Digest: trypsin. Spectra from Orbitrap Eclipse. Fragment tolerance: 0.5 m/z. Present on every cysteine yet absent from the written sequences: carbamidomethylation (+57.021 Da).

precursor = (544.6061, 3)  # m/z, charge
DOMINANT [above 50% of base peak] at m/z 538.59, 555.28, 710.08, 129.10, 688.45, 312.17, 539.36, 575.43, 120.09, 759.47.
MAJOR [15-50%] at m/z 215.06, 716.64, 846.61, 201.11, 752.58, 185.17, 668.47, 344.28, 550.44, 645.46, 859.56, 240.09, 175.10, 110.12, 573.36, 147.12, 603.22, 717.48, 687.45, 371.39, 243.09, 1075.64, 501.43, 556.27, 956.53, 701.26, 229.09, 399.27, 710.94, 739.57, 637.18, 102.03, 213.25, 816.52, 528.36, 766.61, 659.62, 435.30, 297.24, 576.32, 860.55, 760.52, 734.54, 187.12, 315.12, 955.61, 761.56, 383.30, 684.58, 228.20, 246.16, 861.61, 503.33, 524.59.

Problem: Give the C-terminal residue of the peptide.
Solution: The residue is arginine (R).

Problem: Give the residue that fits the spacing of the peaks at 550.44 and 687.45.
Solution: The spacing comes out at 137.01. That corresponds to histidine (H), residue mass 137.06.

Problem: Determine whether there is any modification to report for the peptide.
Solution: No.

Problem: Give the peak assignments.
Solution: y1 +R at 175.10, y3 +FL at 435.30, y4 +D at 550.44, y5 +H at 687.45, y9 at 1075.64, y10(2+) +E at 603.22, y11(2+) +L at 659.62, y12(2+) +D at 716.64, y13(2+) +A at 752.58, b3 +KAD at 315.12, b3-H2O at 297.24, y6 or b8 at 816.52, immonium H at 110.12, immonium F at 120.09

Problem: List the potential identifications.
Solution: KADLESTAEHDFLR
P(correct): 99%